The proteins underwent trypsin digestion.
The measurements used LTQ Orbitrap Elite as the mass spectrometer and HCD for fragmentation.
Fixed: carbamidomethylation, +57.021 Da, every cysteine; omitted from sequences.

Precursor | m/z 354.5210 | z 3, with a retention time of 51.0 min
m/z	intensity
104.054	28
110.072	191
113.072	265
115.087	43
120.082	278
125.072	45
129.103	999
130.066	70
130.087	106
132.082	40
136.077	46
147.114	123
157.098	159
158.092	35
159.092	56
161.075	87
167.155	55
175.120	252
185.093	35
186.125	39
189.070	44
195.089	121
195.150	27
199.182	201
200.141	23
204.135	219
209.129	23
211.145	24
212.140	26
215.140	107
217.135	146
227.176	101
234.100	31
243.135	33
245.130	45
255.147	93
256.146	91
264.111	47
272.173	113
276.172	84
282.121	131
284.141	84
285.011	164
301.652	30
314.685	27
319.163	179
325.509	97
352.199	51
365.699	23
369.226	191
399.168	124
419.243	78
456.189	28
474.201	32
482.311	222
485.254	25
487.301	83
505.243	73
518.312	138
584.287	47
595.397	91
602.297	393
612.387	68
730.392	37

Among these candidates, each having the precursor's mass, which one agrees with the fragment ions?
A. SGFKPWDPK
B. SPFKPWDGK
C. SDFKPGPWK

Answer: B (SPFKPWDGK). A count of matched b and y ions gives 1 for A, 9 for B and 1 for C.

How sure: 0.99
Explained peaks:
| m/z | ion |
|---|---|
| 120.082 | Imm-F |
| 129.103 | y(1)-H2O |
| 130.087 | y(1)-NH3 |
| 147.114 | y(1) |
| 157.098 | a(2) |
| 159.092 | Imm-W |
| 185.093 | b(2) |
| 186.125 | y(2)-H2O |
| 204.135 | y(2) |
| 301.652 | y(5)++ |
| 319.163 | y(3) |
| 325.509 | y(8)+++ |
| 365.699 | y(6)++ |
| 399.168 | int. PWD |
| 456.189 | int. PWDG |
| 505.243 | y(4) |
| 584.287 | y(5)-H2O |
| 602.297 | y(5) |
| 730.392 | y(6) |